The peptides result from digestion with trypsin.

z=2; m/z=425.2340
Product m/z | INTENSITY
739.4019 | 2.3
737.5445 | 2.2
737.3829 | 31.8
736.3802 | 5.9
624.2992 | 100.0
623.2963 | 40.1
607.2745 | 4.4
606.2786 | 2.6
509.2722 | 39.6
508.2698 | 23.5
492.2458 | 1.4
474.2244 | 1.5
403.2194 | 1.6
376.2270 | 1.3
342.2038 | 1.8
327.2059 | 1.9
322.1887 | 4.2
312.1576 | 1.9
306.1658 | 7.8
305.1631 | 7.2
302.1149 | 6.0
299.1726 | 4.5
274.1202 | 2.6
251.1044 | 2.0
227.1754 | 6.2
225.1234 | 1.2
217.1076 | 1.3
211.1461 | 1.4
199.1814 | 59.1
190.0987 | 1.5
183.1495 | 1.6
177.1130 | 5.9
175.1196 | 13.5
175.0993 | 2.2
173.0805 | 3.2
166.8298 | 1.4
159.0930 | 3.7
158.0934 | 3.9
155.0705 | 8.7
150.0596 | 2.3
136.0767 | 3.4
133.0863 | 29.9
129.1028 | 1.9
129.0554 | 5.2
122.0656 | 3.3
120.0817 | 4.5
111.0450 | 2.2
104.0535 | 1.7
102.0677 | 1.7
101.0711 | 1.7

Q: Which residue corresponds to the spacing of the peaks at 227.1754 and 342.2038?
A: The observed gap, 115.0284, agrees with the residue mass of aspartate (D), 115.0269.

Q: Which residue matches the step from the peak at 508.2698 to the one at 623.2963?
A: Gap: 115.0265 | Match: aspartate (D) | Residue mass: 115.0269

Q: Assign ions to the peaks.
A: [(508.2698, "y4"), (623.2963, "y5 +D"), (736.3802, "y6 +I"), (227.1754, "b2 +II"), (342.2038, "b3 +D"), (129.1028, "y1-H2O"), (606.2786, "y5-NH3"), (199.1814, "a2")]

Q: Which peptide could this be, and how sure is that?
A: IIDLC(+45.99)VK
Certainty: 0.85